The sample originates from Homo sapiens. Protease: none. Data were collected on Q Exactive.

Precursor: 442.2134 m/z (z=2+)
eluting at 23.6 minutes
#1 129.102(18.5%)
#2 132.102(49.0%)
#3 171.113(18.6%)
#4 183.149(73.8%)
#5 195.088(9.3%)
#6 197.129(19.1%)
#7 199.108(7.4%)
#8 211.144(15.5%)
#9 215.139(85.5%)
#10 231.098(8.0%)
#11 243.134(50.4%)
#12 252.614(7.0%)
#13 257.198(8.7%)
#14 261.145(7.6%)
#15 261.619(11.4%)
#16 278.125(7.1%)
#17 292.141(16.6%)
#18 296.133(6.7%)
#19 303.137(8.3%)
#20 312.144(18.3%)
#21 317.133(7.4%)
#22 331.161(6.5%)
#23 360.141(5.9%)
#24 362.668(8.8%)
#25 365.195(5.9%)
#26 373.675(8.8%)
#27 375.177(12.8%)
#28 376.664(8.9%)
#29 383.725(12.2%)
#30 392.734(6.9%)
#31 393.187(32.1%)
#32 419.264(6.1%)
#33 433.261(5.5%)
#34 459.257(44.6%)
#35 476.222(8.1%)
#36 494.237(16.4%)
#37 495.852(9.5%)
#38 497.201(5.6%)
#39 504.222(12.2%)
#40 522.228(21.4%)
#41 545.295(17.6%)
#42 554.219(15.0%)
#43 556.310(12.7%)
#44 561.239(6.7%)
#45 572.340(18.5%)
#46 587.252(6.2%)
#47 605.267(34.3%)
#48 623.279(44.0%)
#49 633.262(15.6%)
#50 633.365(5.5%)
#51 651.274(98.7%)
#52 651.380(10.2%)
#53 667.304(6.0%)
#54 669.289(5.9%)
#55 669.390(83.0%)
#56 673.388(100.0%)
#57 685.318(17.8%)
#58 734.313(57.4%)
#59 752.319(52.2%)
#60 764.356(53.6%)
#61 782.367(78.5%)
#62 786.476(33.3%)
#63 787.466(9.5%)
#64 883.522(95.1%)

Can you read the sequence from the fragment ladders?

Precursor m/z 442.2134 at 2+ works out to 882.412 Da neutral mass.

Here is the y series, read from the C-terminus and starting from water plus a proton (19.018):
y1 132.102: +113.084 = L/I
y2 261.145: +129.043 = E
y ion 685.318: +424.173 = an unassigned stretch
y ion 782.367: +97.049 = P
Subtract the last y ion from the whole peptide (MH+): 101.05 = T

The b series is read from the N-terminus and starts from a proton (1.007):
b2 199.108: +198.101 = tentatively P + T, order unknown
b4 393.187: +194.079 = tentatively G + H, order unknown
b5 494.237: +101.050 = T
b6 623.279: +129.042 = E
b7 752.319: +129.040 = E
MH+ minus water minus the last b ion: 113.09 = L/I

Putting the steps together: TP[gap 194.079]TEEL. This is not a full sequence. I and L are not distinguished.

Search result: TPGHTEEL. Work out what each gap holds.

GH accounts for the 194.079 gap (calc. 194.080).
Whole peptide: calculated 882.408 Da, measured 882.412.

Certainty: almost certain, 99%
Annotation: 651.274 -> internal PGHTEE | 782.367 -> y7+ | 734.313 -> b7-H2O+ | 764.356 -> y7-H2O+ | 752.319 -> b7+ | 243.134 -> y2-H2O+ | 132.102 -> y1+ | 623.279 -> b6+ | 605.267 -> b6-H2O+ | 393.187 -> b4+ | 522.228 -> internal PGHTE | 171.113 -> a2+ | 312.144 -> b6++ | 685.318 -> y6+ | 292.141 -> internal PGH | 494.237 -> b5+ | 375.177 -> b4-H2O+ | 376.664 -> b7++ | 303.137 -> b6-H2O++ | 476.222 -> b5-H2O+ | 261.145 -> y2+ | 199.108 -> b2+ | 278.125 -> internal GHT-H2O | 296.133 -> internal GHT | 667.304 -> y6-H2O+ | 360.141 -> internal TEE | 365.195 -> a4+ | 497.201 -> internal HTEE